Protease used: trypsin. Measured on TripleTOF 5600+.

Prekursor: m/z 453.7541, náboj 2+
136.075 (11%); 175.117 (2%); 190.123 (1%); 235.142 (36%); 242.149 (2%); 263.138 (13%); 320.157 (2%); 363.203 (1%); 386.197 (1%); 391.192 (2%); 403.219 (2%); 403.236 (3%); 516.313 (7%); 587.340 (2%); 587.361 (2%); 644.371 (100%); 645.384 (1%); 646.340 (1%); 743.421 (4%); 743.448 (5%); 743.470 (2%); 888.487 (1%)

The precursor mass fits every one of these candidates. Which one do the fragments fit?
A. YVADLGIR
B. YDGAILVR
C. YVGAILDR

Answer C: YVGAILDR. Per candidate, the matched b and y ions number 4 for A, 2 for B and 9 for C.

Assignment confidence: 99%
Assignments:
y6 644.37
a2 235.14
b2 263.14
immonium Y 136.08
y4 516.31
y7 743.45
y3 403.24
b3 320.16
y1 175.12
y5 587.36
b4 391.19
internal GAI 242.15
a4 363.20
y3-NH3 386.20